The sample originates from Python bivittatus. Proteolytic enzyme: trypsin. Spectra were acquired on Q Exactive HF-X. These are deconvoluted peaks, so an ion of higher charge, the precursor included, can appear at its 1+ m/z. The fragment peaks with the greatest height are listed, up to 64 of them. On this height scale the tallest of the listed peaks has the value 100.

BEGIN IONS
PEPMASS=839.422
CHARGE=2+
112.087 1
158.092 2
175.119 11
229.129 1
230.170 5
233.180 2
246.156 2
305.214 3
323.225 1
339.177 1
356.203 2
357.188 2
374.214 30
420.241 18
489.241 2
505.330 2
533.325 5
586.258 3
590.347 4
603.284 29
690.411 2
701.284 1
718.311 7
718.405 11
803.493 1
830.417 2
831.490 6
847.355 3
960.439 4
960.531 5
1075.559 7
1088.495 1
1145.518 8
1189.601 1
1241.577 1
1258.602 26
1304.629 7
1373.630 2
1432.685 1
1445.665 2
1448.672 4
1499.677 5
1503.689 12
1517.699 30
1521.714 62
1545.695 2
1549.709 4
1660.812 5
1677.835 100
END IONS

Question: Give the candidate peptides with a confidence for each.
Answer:
1) [+304.2071]-DLGQIEDNDQAR, 0.99

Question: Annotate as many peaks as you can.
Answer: y1 (175.119), y2 (246.156), y3 (374.214), y4 (489.241), y5 (603.284), y6 (718.311), y7 (847.355), y8 (960.439), y9 (1088.495), y10 (1145.518), y11 (1258.602), b1 (420.241), b2 (533.325), b3 (590.347), b4 (718.405), b5 (831.490), b6 (960.531), b7 (1075.559), b8 (1189.601), b9 (1304.629), b10 (1432.685), y1-NH3 (158.092), y2-NH3 (229.129), y3-H2O (356.203), y3-NH3 (357.188), y5-NH3 (586.258), y6-NH3 (701.284), y11-NH3 (1241.577), a2 (505.330), a4 (690.411), a5 (803.493), precursor-H2O++ (830.417), precursor (1677.835), imm. R-NH3 (112.087), whole tag (305.214)

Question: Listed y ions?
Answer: y1, y2, y3, y4, y5, y6, y7, y8, y9, y10 and y11.